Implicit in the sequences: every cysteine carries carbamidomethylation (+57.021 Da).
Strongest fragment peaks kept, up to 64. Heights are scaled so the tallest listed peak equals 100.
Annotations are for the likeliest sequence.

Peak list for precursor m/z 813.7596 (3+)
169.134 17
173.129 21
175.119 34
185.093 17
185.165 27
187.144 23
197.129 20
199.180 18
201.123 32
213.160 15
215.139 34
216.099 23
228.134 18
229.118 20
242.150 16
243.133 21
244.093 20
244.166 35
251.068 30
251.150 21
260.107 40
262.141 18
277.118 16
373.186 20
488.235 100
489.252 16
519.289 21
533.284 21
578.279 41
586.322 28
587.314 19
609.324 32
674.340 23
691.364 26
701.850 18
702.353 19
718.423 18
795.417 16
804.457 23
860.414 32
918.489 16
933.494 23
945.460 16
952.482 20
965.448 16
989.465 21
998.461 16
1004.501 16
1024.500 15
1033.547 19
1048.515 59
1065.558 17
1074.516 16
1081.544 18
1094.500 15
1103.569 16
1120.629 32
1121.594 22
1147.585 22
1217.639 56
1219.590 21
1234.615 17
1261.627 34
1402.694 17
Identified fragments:
578.279: y5
691.364: y6
804.457: y7
933.494: y8
1048.515: y9
1147.585: y10
1261.627: y11
251.150: b2
952.482: b8
1065.558: b9
533.284: b9++
674.340: y6-NH3
Peptide call: HLEKVESELLNVDELISTNEK (0.99)
Chemical formula: C105H175N27O39
Calculated mass: 2438.2540 Da
Intensity explained: 21%
Bonds covered: 10 of 20
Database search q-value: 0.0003
From protein: ATP synthase peripheral stalk subunit OSCP, mitochondrial (pdam_00007321, A0A3M6V1H2)
Residues: 59-79
Measured neutral mass: 2438.257 Da
Residues whose order the peaks leave open: H1-L2, E3-E8, S17-K21

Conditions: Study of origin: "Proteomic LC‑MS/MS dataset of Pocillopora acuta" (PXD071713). Material from Pocillopora acuta was analysed. The sample: material: whole larvae (pool of 10); time: planula larva. Digestion: trypsin. Note that the data were acquired on Q Exactive HF with HCD fragmentation.